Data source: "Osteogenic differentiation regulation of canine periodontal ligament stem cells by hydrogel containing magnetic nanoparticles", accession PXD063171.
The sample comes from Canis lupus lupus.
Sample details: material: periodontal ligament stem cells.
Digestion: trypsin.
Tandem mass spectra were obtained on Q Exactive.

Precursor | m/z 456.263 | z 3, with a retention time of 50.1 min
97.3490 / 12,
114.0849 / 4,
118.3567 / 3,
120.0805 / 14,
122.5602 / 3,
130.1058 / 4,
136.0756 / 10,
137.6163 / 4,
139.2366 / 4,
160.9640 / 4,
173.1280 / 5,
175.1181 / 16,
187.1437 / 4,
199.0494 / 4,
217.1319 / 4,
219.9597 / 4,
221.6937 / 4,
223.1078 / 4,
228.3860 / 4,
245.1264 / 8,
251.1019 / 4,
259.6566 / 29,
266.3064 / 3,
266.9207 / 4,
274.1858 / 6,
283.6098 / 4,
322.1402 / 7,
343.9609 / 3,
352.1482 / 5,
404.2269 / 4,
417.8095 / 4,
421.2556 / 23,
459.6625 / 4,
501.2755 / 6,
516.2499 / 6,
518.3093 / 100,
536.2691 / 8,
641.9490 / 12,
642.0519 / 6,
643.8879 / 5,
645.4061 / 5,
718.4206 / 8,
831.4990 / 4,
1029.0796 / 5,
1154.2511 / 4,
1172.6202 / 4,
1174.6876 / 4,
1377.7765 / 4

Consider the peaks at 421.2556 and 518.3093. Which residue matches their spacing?
The difference is 97.0537, which corresponds to proline (P), residue mass 97.0528.

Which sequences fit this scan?
#1 LTSYALSIPFVR: 99%

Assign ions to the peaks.
y1+	175.1181
y2+	274.1858
y3+	421.2556
y4+	518.3093
y4++	259.6566
y6+	718.4206
y7+	831.4990
b5+	536.2691
y3-NH3+	404.2269
y4-NH3+	501.2755
a2+	187.1437
int PF-CO	217.1319
int SY-CO	223.1078
int PF	245.1264
int SY	251.1019
int SYA	322.1402
int TSY	352.1482
immonium F	120.0805
immonium Y	136.0756

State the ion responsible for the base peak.
For m/z 518.3093, the assignment is y4+: the last 4 residues (PFVR), charge 1+.

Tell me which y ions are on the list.
y1, y2, y3, y4, y6 and y7.

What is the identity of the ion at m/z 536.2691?
The ion b5+ gives the peak at m/z 536.2691; it corresponds to the first 5 residues (LTSYA), charge 1+.

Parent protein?
Trifunctional enzyme subunit alpha, mitochondrial (HADHA, A0A8C0RD03), residues 268 to 279.